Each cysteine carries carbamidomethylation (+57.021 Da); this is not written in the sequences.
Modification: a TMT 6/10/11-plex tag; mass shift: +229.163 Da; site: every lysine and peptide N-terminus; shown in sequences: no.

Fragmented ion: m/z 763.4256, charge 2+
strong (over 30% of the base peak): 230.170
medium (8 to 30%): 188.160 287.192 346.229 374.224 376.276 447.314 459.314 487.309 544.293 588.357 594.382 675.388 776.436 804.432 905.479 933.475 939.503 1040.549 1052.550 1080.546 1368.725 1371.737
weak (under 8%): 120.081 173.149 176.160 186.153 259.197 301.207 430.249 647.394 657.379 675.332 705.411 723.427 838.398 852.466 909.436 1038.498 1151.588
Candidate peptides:
1. AENMYAQIK (highly likely)
Mods: only the fixed ones; Molecular formula: C62[13C]8H114N14[15N]2O19S; Monoisotopic mass: 1524.8376 Da; Share of listed intensity explained: 32%; Backbone bonds with an ion: 7 of 8; Protein: Microtubule-actin cross-linking factor 1, isoforms 6/7 (MACF1, O94854); Protein positions: 1992-2000; Organism: Homo sapiens; Precursor neutral mass: 1524.837 Da
Marked peaks:
ion	m/z
tag ion	230.170
b1	301.207
y1	376.276
b2	430.249
b3	544.293
b4	675.332
b5	838.398
b6	909.436

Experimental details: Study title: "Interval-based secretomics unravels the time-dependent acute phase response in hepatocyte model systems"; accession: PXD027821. Source organism: Homo sapiens. The sample: material: secretome (cell culture supernatant). Proteins were subjected to digestion with trypsin. Data were collected on Q Exactive.